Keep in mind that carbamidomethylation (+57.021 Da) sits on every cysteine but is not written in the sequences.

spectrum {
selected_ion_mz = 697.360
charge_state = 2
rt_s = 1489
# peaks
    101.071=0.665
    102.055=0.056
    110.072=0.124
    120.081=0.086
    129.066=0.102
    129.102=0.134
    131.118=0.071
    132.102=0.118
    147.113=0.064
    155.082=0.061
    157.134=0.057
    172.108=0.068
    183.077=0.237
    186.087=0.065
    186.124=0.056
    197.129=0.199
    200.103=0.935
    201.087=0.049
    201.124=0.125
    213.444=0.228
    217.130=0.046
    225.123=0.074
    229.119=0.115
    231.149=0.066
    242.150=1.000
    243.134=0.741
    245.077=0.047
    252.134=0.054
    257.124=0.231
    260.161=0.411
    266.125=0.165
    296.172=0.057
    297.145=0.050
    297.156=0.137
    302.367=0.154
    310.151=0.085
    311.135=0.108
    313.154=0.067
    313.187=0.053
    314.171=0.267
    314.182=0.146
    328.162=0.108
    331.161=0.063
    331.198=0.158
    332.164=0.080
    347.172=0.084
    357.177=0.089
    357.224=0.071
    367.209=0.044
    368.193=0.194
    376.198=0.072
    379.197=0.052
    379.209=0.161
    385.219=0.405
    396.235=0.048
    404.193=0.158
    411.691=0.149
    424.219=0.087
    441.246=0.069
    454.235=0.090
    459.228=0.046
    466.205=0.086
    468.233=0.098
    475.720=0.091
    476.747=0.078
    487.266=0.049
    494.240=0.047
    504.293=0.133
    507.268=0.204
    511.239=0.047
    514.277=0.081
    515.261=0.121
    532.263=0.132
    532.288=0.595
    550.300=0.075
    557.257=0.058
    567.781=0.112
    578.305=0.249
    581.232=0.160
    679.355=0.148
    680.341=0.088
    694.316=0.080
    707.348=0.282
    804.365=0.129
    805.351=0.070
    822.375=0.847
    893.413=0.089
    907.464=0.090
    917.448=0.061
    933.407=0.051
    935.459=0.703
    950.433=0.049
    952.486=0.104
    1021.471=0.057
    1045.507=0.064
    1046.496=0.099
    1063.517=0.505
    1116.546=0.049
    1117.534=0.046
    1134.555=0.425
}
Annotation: y1 (132.102), y2 (260.161), y3 (331.198), b2 (242.150), b3 (379.209), b4 (507.268), b5 (578.305), b6 (707.348), b7 (822.375), b7 2+ (411.691), b8 (935.459), b8 2+ (468.233), b9 (1063.517), b9 2+ (532.263), b10 (1134.555), b10 2+ (567.781), y2-NH3 (243.134), y3-H2O (313.187), y3-NH3 (314.171), y4-H2O (441.246), b2-NH3 (225.123), b7-H2O (804.365), b7-NH3 (805.351), b8-H2O (917.448), b8-H2O 2+ (459.228), b9-H2O (1045.507), b9-NH3 (1046.496), b10-H2O (1116.546), b10-NH3 (1117.534), a6 (679.355), a8 (907.464), internal QA-CO (172.108), internal AE-H2O (183.077), internal QA (200.103), internal AE (201.087), internal DL-CO (201.124), internal DL (229.119), internal ED (245.077), internal QH (266.125), internal QAQ (328.162), internal DLQ (357.177), internal HQAE (466.205), Imm-Q (101.071), Imm-E (102.055), Imm-H (110.072)
Peptide: LQHQAEDLQAQL
Certainty: near certain
PTMs: none | Calculated monoisotopic mass: 1392.6997 Da | Source protein: UPF0422 protein lpg2959 (lpg2959, Q5ZRC3) | Protein positions: 32-43 | Protein's organism: Legionella pneumophila | Cleavage: one end was not made by the enzyme

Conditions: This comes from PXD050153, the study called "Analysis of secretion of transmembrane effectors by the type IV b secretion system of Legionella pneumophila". Origin (species): Legionella pneumophila. The digesting enzyme was trypsin. MS/MS on Q Exactive, fragmentation by HCD.